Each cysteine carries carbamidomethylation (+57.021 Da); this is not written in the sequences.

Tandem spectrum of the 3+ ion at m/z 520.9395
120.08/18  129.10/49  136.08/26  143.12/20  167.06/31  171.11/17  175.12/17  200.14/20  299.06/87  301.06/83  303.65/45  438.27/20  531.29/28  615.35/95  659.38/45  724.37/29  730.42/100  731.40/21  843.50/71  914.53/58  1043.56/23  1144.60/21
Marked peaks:
* 175.12 = y1 +R
* 531.29 = y4 +ENL
* 659.38 = y5 +K
* 730.42 = y6 +A
* 843.50 = y7 +I
* 914.53 = y8 +A
* 724.37 = y13 2+
* 171.11 = b2 +LG
* 143.12 = a2
* 200.14 = int. AK
Match: LGDMTEAIAKENLR
Estimated confidence: near certain
Modified residues: none; Formula: C65H113N19O23S; Monoisotopic mass: 1559.7977 Da; Explained intensity: 44%; Protein: Helix-turn-helix transcriptional regulator (IGS65_004060, A0AAX1K4L2); Residues: 146-159; Precursor neutral mass: 1559.797 Da; Order not fixed by the main ion series: D3-E6, E11-L13

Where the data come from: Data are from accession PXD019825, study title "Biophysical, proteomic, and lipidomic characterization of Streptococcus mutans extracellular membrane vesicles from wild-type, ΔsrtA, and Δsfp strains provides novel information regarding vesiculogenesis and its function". Sample: Streptococcus mutans serotype C. Sample details: material: cytoplasmic membrane; medium: Terleckyj defined medium; genotype: sfp deletion. Proteins were cut into peptides with trypsin. Instrument: Q Exactive HF.